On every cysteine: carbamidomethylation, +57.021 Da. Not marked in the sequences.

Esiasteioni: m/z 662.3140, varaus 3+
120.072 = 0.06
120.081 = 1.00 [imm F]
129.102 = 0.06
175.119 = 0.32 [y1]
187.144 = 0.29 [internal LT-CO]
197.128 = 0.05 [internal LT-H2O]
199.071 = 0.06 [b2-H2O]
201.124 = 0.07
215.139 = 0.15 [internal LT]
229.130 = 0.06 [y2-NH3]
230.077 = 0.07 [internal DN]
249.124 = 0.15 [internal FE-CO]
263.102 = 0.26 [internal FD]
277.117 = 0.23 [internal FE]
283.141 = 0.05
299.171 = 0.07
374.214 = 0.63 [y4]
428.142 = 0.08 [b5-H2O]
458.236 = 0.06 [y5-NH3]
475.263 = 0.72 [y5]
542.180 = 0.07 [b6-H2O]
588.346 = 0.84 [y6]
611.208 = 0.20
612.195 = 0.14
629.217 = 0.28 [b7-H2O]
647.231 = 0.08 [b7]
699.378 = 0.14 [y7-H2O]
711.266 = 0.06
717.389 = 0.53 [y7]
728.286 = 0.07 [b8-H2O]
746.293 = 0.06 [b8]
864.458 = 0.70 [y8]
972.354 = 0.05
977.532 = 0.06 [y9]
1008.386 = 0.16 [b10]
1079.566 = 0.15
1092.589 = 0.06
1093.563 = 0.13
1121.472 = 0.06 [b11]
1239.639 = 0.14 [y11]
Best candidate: ESGGDNSVFDIFELTGAAR (firm, 99%)
PTMs: none; Formula: C85H129N23O32; Protein: Thrombospondin-1 (THBS1, P07996)

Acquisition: The sample originates from Homo sapiens. Conditions of this sample: strain: HCA2-hTert; material: primary fibroblasts; genotype: wild type; treatment: heavy SILAC labeling (13C6 Arg, 13C6 Lys); time: 0 days of labeling; medium: SILAC MEM with 15% dialyzed FBS; setting: confluent quiescent culture. Fragmented by HCD.